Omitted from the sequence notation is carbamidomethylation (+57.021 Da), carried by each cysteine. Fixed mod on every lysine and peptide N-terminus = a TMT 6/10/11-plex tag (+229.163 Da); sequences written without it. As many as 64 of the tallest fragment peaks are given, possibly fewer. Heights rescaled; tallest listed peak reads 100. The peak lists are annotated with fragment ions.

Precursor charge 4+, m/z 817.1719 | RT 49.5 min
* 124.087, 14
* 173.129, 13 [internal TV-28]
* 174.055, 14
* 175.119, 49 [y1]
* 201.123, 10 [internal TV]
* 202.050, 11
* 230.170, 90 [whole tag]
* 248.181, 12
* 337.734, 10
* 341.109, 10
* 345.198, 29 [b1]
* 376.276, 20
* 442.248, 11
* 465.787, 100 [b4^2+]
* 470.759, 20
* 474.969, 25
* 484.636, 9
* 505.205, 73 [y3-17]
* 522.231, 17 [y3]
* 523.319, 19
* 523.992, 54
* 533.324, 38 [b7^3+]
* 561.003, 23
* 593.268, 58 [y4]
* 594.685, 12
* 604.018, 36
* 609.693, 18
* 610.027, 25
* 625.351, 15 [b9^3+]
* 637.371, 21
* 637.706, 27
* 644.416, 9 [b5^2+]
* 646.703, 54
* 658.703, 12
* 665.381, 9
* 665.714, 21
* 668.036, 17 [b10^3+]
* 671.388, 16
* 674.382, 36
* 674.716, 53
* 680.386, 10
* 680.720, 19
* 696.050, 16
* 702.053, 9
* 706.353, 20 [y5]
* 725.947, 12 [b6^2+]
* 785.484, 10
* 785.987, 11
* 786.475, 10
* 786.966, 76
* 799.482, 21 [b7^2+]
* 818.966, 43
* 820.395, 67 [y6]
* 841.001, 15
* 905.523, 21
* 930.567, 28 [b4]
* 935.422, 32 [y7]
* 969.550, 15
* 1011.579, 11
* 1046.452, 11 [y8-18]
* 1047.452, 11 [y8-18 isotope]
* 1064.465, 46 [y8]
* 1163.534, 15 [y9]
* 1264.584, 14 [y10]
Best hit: DKLDKYFM(ox)EQTVEDNLAW(diox)ER
Certainty: 0.90
Could also be: -
PTMs: oxidation on M8 and dioxidation on W18; Molecular formula: C136[13C]12H228N31[15N]3O46S; Mass error: +0.1 ppm; Cleavages seen: 15 of 19; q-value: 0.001; From protein: Myomesin 2 (Myom2, Q14BI5); Position in protein: 124-143; Species: Mus musculus

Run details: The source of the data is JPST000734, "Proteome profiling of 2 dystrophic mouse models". Taxonomy: Mus musculus. Recorded for this sample: strain: C57BL/6 background; material: tibialis anterior muscle; health: mixed: healthy and Duchenne muscular dystrophy models; time: 16 weeks of age; multiplexed genotypes: wild type, mdx, mdx52 (3 mice each); fraction: IEF fraction 36. The proteins were cleaved with trypsin. Setup: Q Exactive, HCD.